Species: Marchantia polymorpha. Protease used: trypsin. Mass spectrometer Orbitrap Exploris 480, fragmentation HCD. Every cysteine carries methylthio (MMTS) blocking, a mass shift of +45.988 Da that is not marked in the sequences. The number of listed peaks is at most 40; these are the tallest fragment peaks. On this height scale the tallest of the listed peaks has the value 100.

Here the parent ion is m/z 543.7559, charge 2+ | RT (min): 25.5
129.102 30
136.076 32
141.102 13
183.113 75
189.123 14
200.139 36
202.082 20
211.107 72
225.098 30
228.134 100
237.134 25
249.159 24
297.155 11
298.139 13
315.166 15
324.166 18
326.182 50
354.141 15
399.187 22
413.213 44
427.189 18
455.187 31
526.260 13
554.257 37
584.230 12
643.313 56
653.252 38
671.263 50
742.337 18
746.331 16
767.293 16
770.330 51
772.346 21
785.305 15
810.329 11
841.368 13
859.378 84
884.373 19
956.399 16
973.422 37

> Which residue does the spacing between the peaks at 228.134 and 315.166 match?
gap=87.032; residue=serine (S); residue mass=87.032

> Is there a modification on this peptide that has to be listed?
No, none.

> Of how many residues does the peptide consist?
Length: 10 residues.

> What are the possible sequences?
{"LNSETESHVA": "very high"}

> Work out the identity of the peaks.
y2+ 189.12; y3+ 326.18; y4+ 413.21; y7+ 772.35; y8+ 859.38; y9+ 973.42; b2+ 228.13; b3+ 315.17; y8-H2O+ 841.37; y9-NH3+ 956.40; b2-NH3+ 211.11; b3-H2O+ 297.16; b3-NH3+ 298.14; a2+ 200.14; internal-NS 202.08; internal-SH 225.10; internal-HV 237.13; internal-SHV 324.17; internal-ESH 354.14; internal-TESH 455.19

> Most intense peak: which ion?
m/z 228.134 represents b2+, namely the first 2 residues (LN), charge 1+.

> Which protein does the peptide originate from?
Uncharacterized protein (AXG93_3256s1110, A0A176VM78), residues 515 to 524; it is shared, with other genes numbering 1.